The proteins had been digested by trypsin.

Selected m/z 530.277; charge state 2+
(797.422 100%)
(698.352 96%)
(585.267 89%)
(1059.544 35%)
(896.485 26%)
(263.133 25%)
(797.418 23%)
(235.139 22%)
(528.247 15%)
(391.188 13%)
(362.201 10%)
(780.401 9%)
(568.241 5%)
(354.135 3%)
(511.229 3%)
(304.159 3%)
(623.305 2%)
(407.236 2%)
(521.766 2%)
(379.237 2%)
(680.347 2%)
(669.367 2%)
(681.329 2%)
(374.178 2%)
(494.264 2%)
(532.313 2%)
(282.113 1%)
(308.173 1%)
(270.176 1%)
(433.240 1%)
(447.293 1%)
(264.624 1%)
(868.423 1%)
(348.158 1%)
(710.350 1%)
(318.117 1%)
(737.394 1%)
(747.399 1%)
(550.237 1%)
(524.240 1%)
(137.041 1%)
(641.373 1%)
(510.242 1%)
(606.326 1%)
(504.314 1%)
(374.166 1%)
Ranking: {"YVVLGHSER": 0.70, "YVVIGHSER": 0.25}
Assigned peaks (top candidate): a2 (235.14); b2 (263.13); y4(2+) (264.62); int VLG (270.18); y2 (304.16); int HSE (354.14); b3 (362.20); y3-17 (374.17); y3 (391.19); int VLGH (407.24); a5 (504.31); y4-18 (510.24); y4-17 (511.23); precursor-17(2+) (521.77); y4 (528.25); b5 (532.31); y5-17 (568.24); y5 (585.27); a6 (641.37); b6 (669.37); y6-18 (680.35); y6-17 (681.33); y6 (698.35); y7-17 (780.40); y7 (797.42); y8 (896.49); precursor (1059.54)